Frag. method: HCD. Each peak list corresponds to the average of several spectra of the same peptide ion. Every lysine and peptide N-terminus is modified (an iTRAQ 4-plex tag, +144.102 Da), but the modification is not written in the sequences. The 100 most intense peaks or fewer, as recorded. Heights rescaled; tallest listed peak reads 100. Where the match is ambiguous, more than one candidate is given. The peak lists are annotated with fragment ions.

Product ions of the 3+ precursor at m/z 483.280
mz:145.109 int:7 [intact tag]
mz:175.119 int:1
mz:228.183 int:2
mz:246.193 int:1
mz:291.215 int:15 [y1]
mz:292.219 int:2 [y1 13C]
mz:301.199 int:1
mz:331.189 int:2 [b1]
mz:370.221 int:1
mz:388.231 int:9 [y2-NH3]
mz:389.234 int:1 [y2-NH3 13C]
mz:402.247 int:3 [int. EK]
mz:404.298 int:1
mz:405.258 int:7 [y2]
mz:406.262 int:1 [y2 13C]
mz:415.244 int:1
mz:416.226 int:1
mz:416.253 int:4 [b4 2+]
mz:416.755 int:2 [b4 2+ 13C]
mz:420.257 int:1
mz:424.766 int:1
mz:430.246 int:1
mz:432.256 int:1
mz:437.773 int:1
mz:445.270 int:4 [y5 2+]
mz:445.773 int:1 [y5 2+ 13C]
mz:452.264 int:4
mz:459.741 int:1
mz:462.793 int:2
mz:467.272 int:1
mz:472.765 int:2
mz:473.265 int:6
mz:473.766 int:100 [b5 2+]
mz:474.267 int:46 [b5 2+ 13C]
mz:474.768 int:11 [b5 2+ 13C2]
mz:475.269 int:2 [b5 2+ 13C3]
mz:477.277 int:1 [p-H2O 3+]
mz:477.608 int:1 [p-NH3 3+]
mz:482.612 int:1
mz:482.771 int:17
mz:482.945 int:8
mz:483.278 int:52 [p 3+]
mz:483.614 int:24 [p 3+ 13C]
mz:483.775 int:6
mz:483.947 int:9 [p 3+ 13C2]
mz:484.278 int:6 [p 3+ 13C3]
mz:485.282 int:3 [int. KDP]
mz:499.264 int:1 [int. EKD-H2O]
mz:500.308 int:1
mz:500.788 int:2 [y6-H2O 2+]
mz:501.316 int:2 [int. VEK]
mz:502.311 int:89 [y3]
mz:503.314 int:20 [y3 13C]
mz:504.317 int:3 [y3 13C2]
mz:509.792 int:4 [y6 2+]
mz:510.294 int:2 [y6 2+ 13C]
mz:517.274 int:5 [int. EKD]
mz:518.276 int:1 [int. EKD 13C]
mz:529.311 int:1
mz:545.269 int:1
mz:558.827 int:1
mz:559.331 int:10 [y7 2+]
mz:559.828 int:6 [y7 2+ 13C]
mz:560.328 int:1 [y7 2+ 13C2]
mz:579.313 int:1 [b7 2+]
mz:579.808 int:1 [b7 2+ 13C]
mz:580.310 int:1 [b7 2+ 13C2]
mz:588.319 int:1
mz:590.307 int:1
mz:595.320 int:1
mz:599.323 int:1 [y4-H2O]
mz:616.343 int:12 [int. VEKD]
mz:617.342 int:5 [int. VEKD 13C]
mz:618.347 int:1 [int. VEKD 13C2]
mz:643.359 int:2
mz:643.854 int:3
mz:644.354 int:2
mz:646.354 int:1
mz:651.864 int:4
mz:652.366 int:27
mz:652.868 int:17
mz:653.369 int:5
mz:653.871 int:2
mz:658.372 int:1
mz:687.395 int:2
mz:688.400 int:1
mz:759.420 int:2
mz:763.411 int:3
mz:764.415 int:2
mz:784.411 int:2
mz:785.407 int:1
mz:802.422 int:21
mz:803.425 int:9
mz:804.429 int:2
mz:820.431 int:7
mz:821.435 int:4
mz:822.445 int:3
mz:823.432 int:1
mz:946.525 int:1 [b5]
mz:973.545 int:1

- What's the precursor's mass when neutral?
  (m/z − 1.00728) × 3 = 1446.818 Da.

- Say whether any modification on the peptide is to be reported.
  No, there is none to report.

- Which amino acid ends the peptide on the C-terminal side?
  K (lysine).

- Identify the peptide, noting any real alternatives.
  #1 WVEKDPNK: high, 99%